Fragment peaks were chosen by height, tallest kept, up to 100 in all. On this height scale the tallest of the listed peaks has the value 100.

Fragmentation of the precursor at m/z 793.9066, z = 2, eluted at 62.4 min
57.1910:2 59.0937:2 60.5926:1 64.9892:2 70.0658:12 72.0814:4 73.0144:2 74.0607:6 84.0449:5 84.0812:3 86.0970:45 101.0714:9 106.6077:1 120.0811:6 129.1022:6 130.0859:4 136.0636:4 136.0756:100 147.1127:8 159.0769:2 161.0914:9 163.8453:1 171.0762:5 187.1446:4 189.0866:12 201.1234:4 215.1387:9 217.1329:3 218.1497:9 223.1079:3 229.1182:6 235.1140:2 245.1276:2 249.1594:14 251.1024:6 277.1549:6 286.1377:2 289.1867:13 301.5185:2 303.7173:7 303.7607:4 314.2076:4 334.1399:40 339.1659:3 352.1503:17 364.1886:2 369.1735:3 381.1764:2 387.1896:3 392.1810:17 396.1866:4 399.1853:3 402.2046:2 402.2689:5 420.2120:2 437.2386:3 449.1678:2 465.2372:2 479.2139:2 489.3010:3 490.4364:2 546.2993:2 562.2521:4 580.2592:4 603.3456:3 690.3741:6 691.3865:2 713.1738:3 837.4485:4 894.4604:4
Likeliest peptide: TSYLDLGFSNSLAAK
Chance of being right: 99%
Runners-up: none
Mods: none | Formula: C71H111N17O24 | Error: -0.1 ppm | Share of listed intensity explained: 77% | Bond coverage: 13 of 14 | Neutral mass: 1585.799 Da | Residues whose order the peaks leave open: T1-S2
Peaks accounted for:
a1 74.0607
K-NH3 immonium 84.0812
L/I immonium 86.0970
F immonium 120.0811
y1-H2O 129.1022
y1-NH3 130.0859
Y immonium 136.0756
y1 147.1127
a2 161.0914
b2-H2O 171.0762
b2 189.0866
y2-NH3 201.1234
y2 218.1497
SY-CO internal 223.1079
LD internal 229.1182
YL-CO internal 249.1594
SY internal 251.1024
YL internal 277.1549
DLG internal 286.1377
y3 289.1867
b3-H2O 334.1399
b3 352.1503
SYL internal 364.1886
YLD internal 392.1810
y4 402.2689
a4 437.2386
b4 465.2372
SYLD internal 479.2139
y5 489.3010
b5-H2O 562.2521
b5 580.2592
y6 603.3456
y7 690.3741
y8 837.4485
y9 894.4604

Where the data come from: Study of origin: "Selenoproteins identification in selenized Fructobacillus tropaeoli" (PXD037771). This one is from Fructobacillus tropaeoli. The study examines how the lactic acid bacterium Fructobacillus tropaeoli CRL 2034 makes selenoproteins. Cells were grown with 0 or 5 ppm selenium, and their cell-free extracts were separated by size-exclusion chromatography with selenium detection by ICP-MS. The main selenium peak was then digested and analysed by shotgun proteomics. Conditions of this sample: strain: CRL 2034; material: cell-free extract; medium: MRSf; time: 24 h growth; extract: size-exclusion chromatography selenium peak fraction, trypsin digest. Peptides were produced with trypsin as the protease. The instrument was Q Exactive HF, and the fragmentation method was HCD.